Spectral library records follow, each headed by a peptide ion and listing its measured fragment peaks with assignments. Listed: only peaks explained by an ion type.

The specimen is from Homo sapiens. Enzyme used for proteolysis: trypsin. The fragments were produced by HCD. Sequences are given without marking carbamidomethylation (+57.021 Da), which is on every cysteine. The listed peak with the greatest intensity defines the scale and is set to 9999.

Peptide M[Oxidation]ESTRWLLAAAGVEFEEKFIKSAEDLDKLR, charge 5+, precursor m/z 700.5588
115.086 1960 = internal AA-CO,
120.081 4280 = F immonium,
143.081 2004 = internal AA,
157.133 1931 = internal LA-CO,
159.091 2570 = W immonium,
175.118 2953 = y1,
185.128 2070 = internal LA,
200.102 1764 = internal AAG,
271.175 1943 = y2-NH3,
277.084 1657 = b2,
404.175 2408 = b6(2+),
416.296 9999 = y3,
460.716 3093 = b7(2+),
517.259 3106 = b8(2+),
523.775 2649 = y9(2+),
531.323 2695 = y4,
552.777 2875 = b9(2+),
587.823 3589 = y10(2+),
656.682 3050 = y16(3+),
717.898 2961 = y12(2+),
751.728 5636 = y19(3+),
752.060 8543 = y19(3+) M+1,
759.437 4692 = y6,
775.407 5288 = y20(3+),
781.945 2517 = y13(2+),
799.090 2176 = y21(3+),
799.421 3681 = y21(3+) M+1,
846.472 2072 = y14(2+),
888.475 2902 = y7,
910.992 1884 = y15(2+),
920.425 5088 = b7,
959.512 3144 = y8,
984.521 5668 = y16(2+),
1033.511 2330 = b8,
1040.043 2182 = y17-H2O(2+),
1040.539 3182 = y17-NH3(2+),
1046.543 8257 = y9,
1049.044 5361 = y17(2+),
1127.087 2002 = y19(2+),
1127.589 3336 = y19(2+) M+1,
1174.635 3152 = y10
Posterior probability: 0.99

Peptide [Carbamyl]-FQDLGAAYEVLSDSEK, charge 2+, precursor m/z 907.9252
101.071 1668 = Q immonium,
120.081 2815 = F immonium,
136.076 2677 = Y immonium,
163.086 2506 = a1,
191.081 1568 = b1,
244.093 4548 = internal QD,
286.140 665 = internal DLG,
319.140 2805 = b2,
363.186 598 = y3,
434.167 9999 = b3,
478.213 790 = y4,
547.252 2863 = b4,
565.246 3672 = y5,
604.271 4430 = b5,
675.309 2399 = b6,
678.327 1789 = y6,
804.382 763 = y15-NH3(2+),
1069.504 3563 = y9,
1140.539 4460 = y10,
1211.570 2392 = y11,
1251.580 737 = y12-NH3,
1268.600 8418 = y12,
1381.670 1976 = y13,
1496.698 2422 = y14
Posterior probability: 0.99